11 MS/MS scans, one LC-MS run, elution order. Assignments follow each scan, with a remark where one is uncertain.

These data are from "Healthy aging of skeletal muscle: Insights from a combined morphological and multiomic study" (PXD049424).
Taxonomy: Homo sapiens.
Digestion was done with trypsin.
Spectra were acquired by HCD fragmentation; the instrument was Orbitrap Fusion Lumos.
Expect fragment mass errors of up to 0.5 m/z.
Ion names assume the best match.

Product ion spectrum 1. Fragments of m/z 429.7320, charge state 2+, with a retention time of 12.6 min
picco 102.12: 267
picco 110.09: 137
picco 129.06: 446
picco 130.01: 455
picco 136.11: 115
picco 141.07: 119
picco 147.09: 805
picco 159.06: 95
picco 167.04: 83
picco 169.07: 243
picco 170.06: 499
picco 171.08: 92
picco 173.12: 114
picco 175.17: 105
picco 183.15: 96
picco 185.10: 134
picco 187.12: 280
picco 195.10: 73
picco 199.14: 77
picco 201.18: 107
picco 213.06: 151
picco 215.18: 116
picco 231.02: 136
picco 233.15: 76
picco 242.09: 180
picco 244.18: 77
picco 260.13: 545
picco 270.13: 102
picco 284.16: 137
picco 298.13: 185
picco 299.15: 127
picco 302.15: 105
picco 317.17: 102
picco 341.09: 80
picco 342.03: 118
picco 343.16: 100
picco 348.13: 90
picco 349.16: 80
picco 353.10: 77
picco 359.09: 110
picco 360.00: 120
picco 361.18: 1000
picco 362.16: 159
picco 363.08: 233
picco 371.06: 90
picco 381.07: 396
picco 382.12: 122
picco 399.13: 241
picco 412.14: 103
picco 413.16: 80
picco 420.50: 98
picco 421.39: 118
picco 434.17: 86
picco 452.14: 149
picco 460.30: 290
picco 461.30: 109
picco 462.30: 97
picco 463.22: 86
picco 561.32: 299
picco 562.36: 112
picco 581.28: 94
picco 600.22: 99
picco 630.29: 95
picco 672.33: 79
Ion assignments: 147.09: y1, 260.13: y2, 361.18: y3, 460.30: y4, 561.32: y5, 672.33: y6, 187.12: b2, 298.13: b3, 399.13: b4, 129.06: y1-H2O, 169.07: b2-H2O, 381.07: b4-H2O, 581.28: b6-H2O, 102.12: a1, 159.06: a2, 270.13: a3, 362.16: y3 13C, 382.12: b4-H2O 13C, 461.30: y4 13C, 562.36: y5 13C
Suggested sequence: EGE(-18.01)TVTLK (prob. 0.55) or E(-18.01)GETVTLK (prob. 0.25) or EGET(-18.01)VTLK (prob. 0.10)

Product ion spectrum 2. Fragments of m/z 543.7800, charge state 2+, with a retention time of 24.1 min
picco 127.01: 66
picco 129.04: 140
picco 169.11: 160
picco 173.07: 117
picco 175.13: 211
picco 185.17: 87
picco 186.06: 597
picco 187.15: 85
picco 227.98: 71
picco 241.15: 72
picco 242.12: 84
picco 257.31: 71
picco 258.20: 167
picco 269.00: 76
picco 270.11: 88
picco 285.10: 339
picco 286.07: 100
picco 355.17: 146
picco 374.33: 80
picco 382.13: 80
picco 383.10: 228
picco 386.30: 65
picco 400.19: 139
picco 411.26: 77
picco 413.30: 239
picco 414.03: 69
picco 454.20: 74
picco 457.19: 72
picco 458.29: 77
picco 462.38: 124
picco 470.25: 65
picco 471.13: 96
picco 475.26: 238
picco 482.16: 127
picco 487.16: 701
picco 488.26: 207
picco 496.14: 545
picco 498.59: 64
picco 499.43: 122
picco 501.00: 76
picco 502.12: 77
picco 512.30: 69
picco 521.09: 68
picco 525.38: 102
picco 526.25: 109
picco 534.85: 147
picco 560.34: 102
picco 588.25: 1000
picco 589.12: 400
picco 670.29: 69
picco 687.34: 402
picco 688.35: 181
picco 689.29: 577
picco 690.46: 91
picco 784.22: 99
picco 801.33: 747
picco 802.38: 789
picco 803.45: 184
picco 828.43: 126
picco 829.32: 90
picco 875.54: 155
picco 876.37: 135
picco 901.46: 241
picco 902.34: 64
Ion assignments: 175.13: y1, 487.16: y4, 588.25: y5, 687.34: y6, 801.33: y7, 173.07: b2, 400.19: b4, 285.10: y2-H2O, 470.25: y4-NH3, 670.29: y6-NH3, 269.00: b3-NH3, 382.13: b4-H2O, 383.10: b4-NH3, 482.16: b5-NH3, 258.20: a3, 534.85: prec-H2O 2+, 488.26: y4 13C, 589.12: y5 13C, 688.35: y6 13C
Suggested sequence: N(+0.98)GINVTPSQR (prob. 0.90) or NGIN(+0.98)VTPSQR (prob. 0.05)
Chemical formula: C44H75N15O17; Stretches of unproven order: N1-G2, P7-Q9

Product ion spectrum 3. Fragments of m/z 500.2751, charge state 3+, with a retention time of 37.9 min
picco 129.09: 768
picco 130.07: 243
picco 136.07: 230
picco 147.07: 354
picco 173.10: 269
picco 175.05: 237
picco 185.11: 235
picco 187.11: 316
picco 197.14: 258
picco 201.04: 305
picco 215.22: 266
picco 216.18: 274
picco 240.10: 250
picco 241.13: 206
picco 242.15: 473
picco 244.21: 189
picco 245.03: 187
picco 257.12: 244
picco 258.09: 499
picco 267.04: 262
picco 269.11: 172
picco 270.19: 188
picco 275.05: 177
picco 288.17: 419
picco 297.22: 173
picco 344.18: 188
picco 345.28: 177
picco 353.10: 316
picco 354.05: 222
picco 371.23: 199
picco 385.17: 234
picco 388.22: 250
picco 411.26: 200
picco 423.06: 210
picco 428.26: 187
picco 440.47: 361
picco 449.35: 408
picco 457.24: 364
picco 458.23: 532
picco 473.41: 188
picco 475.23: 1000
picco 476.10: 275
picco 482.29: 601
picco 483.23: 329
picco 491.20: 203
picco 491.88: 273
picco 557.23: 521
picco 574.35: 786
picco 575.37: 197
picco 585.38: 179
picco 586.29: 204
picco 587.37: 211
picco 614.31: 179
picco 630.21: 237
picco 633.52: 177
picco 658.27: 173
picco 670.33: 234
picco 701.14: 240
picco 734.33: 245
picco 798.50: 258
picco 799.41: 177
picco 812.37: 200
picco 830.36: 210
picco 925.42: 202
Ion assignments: 147.07: y1, 275.05: y2, 388.22: y3, 475.23: y4, 574.35: y5, 798.50: y7, 216.18: b2, 586.29: b5, 812.37: b7, 925.42: b8, 129.09: y1-H2O, 257.12: y2-H2O, 258.09: y2-NH3, 371.23: y3-NH3, 458.23: y4-NH3, 344.18: b3 or y6 2+, 457.24: b4 or y8 2+, 476.10: y4 13C, 575.37: y5 13C
Suggested sequence: SKQLEDE(-18.01)LVSLQK (prob. 0.50) or SKQLED(-18.01)ELVSLQK (prob. 0.30)

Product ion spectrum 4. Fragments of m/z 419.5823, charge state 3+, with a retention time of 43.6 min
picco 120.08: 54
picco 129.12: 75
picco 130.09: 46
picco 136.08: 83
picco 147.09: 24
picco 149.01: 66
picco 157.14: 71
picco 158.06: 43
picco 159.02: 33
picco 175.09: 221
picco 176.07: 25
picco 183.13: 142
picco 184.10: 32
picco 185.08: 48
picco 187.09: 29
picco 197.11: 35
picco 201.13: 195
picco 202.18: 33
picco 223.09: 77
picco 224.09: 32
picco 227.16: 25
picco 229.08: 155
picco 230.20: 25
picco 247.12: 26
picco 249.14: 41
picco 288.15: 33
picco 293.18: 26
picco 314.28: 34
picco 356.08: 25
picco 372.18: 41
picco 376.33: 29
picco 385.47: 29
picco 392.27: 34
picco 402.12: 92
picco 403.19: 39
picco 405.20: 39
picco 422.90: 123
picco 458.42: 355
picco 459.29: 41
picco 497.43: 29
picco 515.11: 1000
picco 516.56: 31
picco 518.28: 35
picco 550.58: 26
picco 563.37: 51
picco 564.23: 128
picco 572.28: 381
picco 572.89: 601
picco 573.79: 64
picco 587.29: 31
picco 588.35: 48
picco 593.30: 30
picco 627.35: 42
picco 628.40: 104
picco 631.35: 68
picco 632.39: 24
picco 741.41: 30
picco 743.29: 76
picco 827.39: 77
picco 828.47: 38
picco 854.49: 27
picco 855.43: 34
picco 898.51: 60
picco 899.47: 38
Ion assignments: 175.09: y1, 515.11: y4, 628.40: y5, 855.43: y8, 564.23: y11 2+, 402.12: b4
Suggested sequence: EKGSS(-18.01)ASLVLKR (prob. 0.25) or EKGSSAS(-18.01)LVLKR (prob. 0.20)

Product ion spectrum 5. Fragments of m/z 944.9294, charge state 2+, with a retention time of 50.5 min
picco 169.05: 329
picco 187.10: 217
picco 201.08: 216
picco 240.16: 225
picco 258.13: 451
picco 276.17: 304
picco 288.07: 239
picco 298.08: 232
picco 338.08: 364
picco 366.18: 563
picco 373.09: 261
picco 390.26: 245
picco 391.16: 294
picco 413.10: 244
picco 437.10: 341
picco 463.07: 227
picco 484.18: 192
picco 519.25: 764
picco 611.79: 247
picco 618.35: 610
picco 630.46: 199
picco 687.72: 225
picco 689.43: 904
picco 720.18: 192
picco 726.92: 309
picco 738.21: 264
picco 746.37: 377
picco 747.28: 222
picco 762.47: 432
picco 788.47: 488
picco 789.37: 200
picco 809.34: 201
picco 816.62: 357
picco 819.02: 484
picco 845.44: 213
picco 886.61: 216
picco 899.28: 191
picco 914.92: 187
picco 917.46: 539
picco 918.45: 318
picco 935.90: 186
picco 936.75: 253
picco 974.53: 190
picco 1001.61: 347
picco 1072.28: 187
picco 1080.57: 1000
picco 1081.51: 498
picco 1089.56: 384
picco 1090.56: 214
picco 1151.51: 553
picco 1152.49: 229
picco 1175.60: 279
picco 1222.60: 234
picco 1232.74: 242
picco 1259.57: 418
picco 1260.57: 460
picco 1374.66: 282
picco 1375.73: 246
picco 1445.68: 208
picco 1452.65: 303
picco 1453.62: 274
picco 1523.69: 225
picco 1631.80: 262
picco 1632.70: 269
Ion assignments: 276.17: y2, 391.16: y3, 519.25: y4, 618.35: y5, 689.43: y6, 788.47: y7, 917.46: y8, 1080.57: y9, 1151.51: y10, 1222.60: y11, 611.79: y11 2+, 1452.65: y13, 726.92: y13 2+, 1523.69: y14, 762.47: y14 2+, 819.02: y15 2+, 366.18: b3, 437.10: b4, 738.21: b7, 809.34: b8, 258.13: y2-H2O, 373.09: y3-H2O, 720.18: b7-H2O, 338.08: a3, 935.90: prec-H2O 2+, 789.37: y7 13C, 918.45: y8 13C, 1081.51: y9 13C, 1152.49: y10 13C, 1453.62: y13 13C
Suggested sequence: C(+47.98)TLADDAAYEVAVKDEK (prob. 0.80)

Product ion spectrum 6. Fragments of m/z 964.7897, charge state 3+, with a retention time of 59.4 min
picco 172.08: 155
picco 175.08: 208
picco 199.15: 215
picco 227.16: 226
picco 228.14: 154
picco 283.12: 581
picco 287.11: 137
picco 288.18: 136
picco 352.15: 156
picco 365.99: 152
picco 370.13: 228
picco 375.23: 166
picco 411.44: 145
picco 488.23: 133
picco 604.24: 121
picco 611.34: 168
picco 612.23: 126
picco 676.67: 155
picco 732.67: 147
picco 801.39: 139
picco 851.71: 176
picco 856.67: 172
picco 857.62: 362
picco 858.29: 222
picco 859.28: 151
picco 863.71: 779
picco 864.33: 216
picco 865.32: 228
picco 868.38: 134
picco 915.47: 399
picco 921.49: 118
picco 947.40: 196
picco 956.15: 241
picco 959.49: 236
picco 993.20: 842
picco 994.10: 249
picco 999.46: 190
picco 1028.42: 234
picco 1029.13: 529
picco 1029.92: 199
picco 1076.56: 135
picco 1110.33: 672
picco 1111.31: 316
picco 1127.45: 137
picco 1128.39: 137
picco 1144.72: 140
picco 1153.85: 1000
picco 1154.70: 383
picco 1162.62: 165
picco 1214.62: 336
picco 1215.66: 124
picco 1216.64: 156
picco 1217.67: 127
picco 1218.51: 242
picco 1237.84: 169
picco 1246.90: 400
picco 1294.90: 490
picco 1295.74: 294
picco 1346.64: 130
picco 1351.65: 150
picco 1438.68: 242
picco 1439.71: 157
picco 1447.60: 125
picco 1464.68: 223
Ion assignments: 175.08: y1, 375.23: y3, 611.34: y5, 868.38: y7, 999.46: y8, 1127.45: y9, 1214.62: y10, 1351.65: y11, 1438.68: y12, 801.39: y13 2+, 865.32: y14 2+, 993.20: y17 2+, 1028.42: y18 2+, 1110.33: y19 2+, 1153.85: y20 2+, 1294.90: y23 2+, 863.71: y23 3+, 1144.72: y20-H2O 2+, 287.11: b2-H2O, 947.40: b17 2+ or b9-H2O, 1215.66: y10 13C, 1439.71: y12 13C
Suggested sequence: (+27.99)-FEPGQSYAGVVQYSHSQMQEHVSLR (prob. 0.55)

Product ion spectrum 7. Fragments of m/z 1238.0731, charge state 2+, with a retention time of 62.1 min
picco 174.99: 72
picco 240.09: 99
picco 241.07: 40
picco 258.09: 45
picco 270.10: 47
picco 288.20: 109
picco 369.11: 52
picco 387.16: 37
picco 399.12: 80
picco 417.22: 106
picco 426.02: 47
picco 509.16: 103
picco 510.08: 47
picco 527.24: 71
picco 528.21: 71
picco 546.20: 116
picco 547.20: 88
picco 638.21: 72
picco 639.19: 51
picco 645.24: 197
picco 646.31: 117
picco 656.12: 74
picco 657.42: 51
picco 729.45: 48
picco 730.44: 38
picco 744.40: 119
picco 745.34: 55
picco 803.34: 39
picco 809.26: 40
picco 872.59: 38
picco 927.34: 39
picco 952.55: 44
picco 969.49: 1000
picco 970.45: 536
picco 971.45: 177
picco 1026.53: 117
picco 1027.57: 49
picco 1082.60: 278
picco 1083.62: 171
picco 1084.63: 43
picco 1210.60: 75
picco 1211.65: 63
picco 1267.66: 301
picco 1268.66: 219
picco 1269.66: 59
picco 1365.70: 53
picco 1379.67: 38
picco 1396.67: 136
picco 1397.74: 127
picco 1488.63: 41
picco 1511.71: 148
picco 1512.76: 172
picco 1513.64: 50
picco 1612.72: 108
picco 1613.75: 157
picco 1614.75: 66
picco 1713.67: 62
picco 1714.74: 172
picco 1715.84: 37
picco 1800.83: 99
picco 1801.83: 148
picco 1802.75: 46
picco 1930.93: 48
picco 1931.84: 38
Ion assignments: 174.99: y1, 288.20: y2, 417.22: y3, 546.20: y4, 645.24: y5, 744.40: y6, 872.59: y7, 969.49: y8, 1082.60: y9, 1211.65: y10, 1268.66: y11, 1397.74: y12, 1512.76: y13, 1613.75: y14, 1714.74: y15, 1801.83: y16, 1930.93: y17, 258.09: b2, 387.16: b3, 270.10: y2-H2O, 399.12: y3-H2O, 952.55: y8-NH3, 1379.67: y12-H2O, 240.09: b2-H2O, 369.11: b3-H2O, 426.02: b4-H2O, 527.24: b5-H2O, 656.12: b6-H2O, 1488.63: b14-H2O, 1713.67: b16-H2O, 745.34: y6 13C, 970.45: y8 13C, 1083.62: y9 13C, 1269.66: y11 13C, 1513.64: y13 13C, 1614.75: y14 13C, 1715.84: y15 13C, 1931.84: y17 13C
Suggested sequence: EQEGTESTTDEGQ(+0.98)LPQVVEELR (prob. 0.80) or EQEGTESTTDEGQLPQ(+0.98)VVEELR (prob. 0.10)

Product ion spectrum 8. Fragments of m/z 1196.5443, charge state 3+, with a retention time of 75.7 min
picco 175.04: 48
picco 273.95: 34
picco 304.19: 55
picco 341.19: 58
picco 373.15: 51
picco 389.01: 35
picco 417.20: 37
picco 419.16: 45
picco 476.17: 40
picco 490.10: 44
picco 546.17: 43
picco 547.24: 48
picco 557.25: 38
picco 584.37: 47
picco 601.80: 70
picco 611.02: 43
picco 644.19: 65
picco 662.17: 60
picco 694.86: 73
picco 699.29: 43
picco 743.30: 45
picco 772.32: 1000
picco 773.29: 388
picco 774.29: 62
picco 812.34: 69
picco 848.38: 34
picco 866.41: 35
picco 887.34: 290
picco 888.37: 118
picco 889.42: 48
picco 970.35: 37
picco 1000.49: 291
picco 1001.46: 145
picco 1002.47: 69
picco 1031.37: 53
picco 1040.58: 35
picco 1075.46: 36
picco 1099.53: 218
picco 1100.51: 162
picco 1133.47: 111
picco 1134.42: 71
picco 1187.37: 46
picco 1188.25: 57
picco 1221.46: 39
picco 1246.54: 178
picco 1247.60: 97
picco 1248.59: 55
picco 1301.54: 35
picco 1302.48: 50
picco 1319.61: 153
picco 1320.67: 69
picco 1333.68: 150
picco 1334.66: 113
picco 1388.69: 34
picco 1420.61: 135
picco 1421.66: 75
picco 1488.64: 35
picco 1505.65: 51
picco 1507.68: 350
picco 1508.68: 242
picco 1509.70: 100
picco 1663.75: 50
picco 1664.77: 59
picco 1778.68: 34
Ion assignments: 175.04: y1, 304.19: y2, 417.20: y3, 546.17: y4, 772.32: y6, 887.34: y7, 1000.49: y8, 1099.53: y9, 1246.54: y10, 1333.68: y11, 1420.61: y12, 1507.68: y13, 1663.75: y15, 1778.68: y16, 584.37: b5, 699.29: b6, 812.34: b7, 970.35: b9, 1133.47: b10, 1319.61: b12, 1505.65: b14, 1040.58: b20 2+, 1301.54: b12-H2O, 1302.48: b12-NH3, 1488.64: b14-NH3, 773.29: y6 13C, 888.37: y7 13C, 1001.46: y8 13C, 1100.51: y9 13C, 1247.60: y10 13C, 1320.67: b12 13C, 1334.66: y11 13C, 1421.66: y12 13C, 1508.68: y13 13C, 1664.77: y15 13C
Suggested sequence: NPDKEDLGTYSVSVSDTDGVSSSFVLDPEELER with an M+1 precursor (prob. 0.85)
Chemical formula: C152H236N38O62; Stretches of unproven order: N1-E5, G8-T9, S11-V12, S13-V14, S15-T17, G19-V20, P28-E29

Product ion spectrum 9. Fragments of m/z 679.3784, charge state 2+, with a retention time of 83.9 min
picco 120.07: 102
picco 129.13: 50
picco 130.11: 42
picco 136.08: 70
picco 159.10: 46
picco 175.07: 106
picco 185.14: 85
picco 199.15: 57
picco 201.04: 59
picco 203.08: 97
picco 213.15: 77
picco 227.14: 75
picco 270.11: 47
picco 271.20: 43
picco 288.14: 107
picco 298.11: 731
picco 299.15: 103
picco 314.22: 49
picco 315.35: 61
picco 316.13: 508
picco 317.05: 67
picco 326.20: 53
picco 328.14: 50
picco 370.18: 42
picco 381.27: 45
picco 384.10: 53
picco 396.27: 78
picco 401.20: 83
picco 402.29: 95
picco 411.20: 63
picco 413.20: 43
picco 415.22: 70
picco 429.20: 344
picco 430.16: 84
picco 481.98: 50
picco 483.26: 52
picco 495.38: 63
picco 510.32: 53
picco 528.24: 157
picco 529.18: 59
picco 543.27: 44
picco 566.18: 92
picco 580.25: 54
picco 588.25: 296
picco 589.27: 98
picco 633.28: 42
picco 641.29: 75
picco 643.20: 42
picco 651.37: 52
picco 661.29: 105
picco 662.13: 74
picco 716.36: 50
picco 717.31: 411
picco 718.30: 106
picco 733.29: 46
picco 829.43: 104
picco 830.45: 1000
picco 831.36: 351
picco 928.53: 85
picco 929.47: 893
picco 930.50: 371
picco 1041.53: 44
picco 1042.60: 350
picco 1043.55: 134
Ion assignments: 402.29: y3, 588.25: y4, 717.31: y5, 830.45: y6, 929.47: y7, 1042.60: y8, 203.08: b2, 316.13: b3, 429.20: b4, 528.24: b5, 641.29: b6, 270.11: y2-H2O, 185.14: b2-H2O, 298.11: b3-H2O, 411.20: b4-H2O, 510.32: b5-H2O, 401.20: a4, 928.53: a8, 175.07: y1 or a2, 288.14: y2 or a3, 159.10: imm W, 430.16: b4 13C, 529.18: b5 13C, 589.27: y4 13C, 718.30: y5 13C, 831.36: y6 13C, 930.50: y7 13C, 1043.55: y8 13C
Suggested sequence: DSLLVIQ(+0.98)WNIR (prob. 0.98)
Chemical formula: C62H100N16O18; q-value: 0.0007; Stretches of unproven order: D1-S2, N9-R11

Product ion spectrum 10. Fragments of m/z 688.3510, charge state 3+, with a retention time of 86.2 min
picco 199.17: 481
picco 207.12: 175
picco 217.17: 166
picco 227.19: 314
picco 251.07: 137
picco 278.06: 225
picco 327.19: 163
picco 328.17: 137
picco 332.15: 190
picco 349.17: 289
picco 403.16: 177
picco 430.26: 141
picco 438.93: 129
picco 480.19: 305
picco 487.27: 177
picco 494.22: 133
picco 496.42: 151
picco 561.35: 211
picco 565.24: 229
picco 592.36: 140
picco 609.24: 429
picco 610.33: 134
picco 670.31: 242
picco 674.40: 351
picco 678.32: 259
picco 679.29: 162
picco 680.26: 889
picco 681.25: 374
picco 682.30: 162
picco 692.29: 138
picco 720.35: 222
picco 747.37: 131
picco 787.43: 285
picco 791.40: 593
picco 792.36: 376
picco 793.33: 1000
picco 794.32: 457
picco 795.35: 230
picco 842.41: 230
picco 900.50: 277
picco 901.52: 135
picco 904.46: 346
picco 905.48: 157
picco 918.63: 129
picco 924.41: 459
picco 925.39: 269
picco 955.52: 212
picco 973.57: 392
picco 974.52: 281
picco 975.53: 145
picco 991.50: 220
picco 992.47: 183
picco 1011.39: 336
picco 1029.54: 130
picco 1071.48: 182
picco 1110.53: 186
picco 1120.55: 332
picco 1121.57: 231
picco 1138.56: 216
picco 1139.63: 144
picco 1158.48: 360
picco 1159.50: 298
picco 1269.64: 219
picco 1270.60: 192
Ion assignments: 278.06: y2, 349.17: y3, 480.19: y4, 609.24: y5, 680.26: y6, 793.33: y7, 924.41: y8, 1071.48: y9, 1158.48: y10, 227.19: b2, 592.36: b5, 692.29: b12 2+, 332.15: y3-NH3, 561.35: b10-H2O 2+, 199.17: a2, 610.33: y5 13C, 681.25: y6 13C, 794.32: y7 13C, 925.39: y8 13C, 1159.50: y10 13C
Suggested sequence: LLVEHQ(+0.98)AISFMLAEMAMK (prob. 0.30) or LLVEHQAISFMLAEMAMK with an M+1 precursor (prob. 0.15)

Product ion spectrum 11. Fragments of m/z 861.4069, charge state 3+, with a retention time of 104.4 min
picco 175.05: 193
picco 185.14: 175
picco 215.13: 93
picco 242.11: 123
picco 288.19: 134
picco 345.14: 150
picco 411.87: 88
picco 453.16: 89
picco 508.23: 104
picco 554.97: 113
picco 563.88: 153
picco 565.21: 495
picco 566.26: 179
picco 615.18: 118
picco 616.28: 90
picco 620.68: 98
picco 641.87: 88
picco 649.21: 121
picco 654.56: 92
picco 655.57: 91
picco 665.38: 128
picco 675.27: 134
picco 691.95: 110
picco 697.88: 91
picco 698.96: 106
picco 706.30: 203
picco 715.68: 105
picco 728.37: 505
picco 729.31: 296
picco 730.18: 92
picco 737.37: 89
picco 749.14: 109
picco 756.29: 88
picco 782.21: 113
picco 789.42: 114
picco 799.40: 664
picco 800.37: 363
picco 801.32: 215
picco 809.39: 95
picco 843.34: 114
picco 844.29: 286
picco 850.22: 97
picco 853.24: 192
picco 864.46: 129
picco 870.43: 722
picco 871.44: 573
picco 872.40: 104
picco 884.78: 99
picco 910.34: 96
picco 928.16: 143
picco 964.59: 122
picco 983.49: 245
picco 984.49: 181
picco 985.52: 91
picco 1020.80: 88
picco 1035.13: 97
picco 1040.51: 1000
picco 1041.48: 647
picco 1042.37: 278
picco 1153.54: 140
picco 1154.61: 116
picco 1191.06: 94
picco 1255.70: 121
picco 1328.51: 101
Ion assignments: 175.05: y1, 288.19: y2, 345.14: y3, 508.23: y4, 565.21: y5, 728.37: y6, 799.40: y7, 870.43: y8, 983.49: y9, 1040.51: y10, 1153.54: y11, 185.14: b2, 1328.51: b10, 928.16: b16 2+, 706.30: b11-H2O 2+, 566.26: y5 13C, 729.31: y6 13C, 984.49: y9 13C, 1041.48: y10 13C, 1154.61: y11 13C
Suggested sequence: LAAC(+305.07)FLDSMATLGLAAYGYGIR (prob. 0.80)